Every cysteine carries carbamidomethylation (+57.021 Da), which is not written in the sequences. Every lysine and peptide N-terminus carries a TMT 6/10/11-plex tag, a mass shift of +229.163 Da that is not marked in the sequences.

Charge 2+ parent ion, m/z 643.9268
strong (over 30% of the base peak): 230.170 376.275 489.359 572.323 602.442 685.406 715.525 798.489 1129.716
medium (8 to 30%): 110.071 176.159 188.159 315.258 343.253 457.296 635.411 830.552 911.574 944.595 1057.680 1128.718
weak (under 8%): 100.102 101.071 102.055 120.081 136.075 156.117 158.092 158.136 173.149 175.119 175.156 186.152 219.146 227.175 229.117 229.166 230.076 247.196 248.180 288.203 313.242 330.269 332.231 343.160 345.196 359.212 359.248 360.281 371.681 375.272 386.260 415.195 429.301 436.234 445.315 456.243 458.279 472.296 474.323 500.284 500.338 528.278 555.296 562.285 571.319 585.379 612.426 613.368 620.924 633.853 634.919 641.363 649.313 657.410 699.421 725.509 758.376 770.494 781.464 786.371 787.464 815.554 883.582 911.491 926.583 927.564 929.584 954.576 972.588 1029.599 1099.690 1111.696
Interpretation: GAVDILLK (0.90)
PTMs: only the fixed ones
Formula: C54[13C]8H109N11[15N]2O15
Share of listed intensity explained: 58%
Measured neutral mass: 1285.839 Da
Residues whose order the peaks leave open: G1-V3
Peak identities: 376.275 y1 | 489.359 y2 | 602.442 y3 | 715.525 y4 | 830.552 y5 | 457.296 b3 | 572.323 b4 | 685.406 b5 | 798.489 b6 | 911.574 b7 | 359.248 y1-NH3 | 429.301 a3 | 657.410 a5 | 770.494 a6 | 883.582 a7 | 634.919 precursor-H2O++ | 635.411 precursor-NH3++ | 227.175 int(IL) | 229.117 int(DI) | 230.170 cleaved tag

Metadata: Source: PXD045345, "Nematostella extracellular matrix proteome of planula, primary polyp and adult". Organism: Nematostella vectensis. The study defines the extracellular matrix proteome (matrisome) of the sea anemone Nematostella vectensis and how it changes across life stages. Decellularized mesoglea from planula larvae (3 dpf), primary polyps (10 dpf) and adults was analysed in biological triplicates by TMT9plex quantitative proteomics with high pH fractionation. Proteolysis was carried out with trypsin. Instrument: Q Exactive.